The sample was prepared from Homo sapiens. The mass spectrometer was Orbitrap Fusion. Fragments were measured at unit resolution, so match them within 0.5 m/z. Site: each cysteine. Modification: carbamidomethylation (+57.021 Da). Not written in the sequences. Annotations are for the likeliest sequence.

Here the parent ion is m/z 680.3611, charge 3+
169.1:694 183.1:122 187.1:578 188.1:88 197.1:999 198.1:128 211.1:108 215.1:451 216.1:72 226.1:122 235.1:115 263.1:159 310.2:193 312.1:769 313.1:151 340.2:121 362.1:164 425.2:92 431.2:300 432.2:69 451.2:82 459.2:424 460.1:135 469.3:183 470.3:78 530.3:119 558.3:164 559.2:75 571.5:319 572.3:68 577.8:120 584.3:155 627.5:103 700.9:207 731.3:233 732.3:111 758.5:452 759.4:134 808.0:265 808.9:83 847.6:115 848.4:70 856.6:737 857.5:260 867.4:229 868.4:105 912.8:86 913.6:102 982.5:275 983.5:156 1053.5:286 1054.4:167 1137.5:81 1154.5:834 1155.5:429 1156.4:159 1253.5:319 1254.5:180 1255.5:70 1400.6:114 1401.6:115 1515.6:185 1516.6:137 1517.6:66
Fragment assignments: 187.1 a2; 197.1 b2-H2O; 215.1 b2; 226.1 y2; 235.1 y4^2; 310.2 b3-H2O; 340.2 y3; 425.2 b4; 451.2 y4-H2O; 469.3 y4; 470.3 y4 M+1; 571.5 y15^3; 577.8 y10^2 or b11-H2O^2; 584.3 y5; 627.5 y11^2; 700.9 y12^2; 731.3 y6; 732.3 y6 M+1; 758.5 y13^2; 808.0 y14^2; 847.6 y15-H2O^2; 856.6 y15^2; 867.4 y7; 868.4 y7 M+1; 912.8 y16^2; 982.5 y8; 983.5 y8 M+1; 1053.5 y9; 1054.4 y9 M+1; 1137.5 y10-NH3; 1154.5 y10; 1155.5 y10 M+1; 1253.5 y11; 1254.5 y11 M+1; 1400.6 y12; 1401.6 y12 M+1; 1515.6 y13; 1516.6 y13 M+1
Rank 1: ITLPVDFVTADK[Label:13C(6)15N(2)]FDENAK[Label:13C(6)15N(2)]
Certainty: confident
Elemental formula: C80[13C]12H143N17[15N]4O30
Monoisotopic mass: 2038.0594 Da
Precursor error: +1.0 ppm
Intensity explained: 67%
Protein match: Phosphoglycerate kinase 1 (PGK1, P00558)
Protein's organism: Homo sapiens